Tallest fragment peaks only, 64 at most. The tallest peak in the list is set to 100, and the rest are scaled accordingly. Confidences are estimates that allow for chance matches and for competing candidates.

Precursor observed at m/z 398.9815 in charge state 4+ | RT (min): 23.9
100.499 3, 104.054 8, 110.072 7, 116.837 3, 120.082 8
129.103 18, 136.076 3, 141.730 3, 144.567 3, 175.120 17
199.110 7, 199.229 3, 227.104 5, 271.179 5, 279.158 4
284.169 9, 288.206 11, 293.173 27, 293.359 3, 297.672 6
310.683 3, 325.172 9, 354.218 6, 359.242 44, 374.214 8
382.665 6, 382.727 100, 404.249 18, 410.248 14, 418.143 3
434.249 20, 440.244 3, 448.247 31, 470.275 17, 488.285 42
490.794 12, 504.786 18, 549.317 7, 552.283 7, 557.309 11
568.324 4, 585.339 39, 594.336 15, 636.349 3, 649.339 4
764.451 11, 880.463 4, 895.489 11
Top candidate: KGSIAHIGMLPEALR
Posterior probability: 0.99
Molecular formula: C70H121N21O19S; Calculated monoisotopic mass: 1591.8868 Da; Matched intensity: 71%; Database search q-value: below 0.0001
Peak labels:
  104.054 immonium M
  110.072 immonium H
  175.120 y1
  199.110 internal-PE-CO
  227.104 internal-PE
  271.179 y2-NH3
  284.169 y5-H2O²⁺
  288.206 y2
  293.173 y5²⁺
  297.672 b6²⁺
  354.218 b7²⁺
  359.242 y3
  374.214 b8-NH3²⁺
  382.727 b8²⁺
  448.247 b9²⁺
  470.275 y4-H2O
  488.285 y4
  504.786 b10²⁺
  585.339 y5
  594.336 b6
  764.451 b8
  895.489 b9

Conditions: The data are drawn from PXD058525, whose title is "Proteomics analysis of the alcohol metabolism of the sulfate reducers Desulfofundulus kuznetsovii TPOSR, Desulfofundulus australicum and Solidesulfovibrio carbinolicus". Sample details: material: cells; genotype: wild type; treatment: electron donor: ethanol; dose: 20 mM; medium: sulfate basal medium with cobalt and vitamin B12; time: mid-exponential phase. The digesting enzyme was trypsin. Acquisition: HCD on Orbitrap Exploris 480.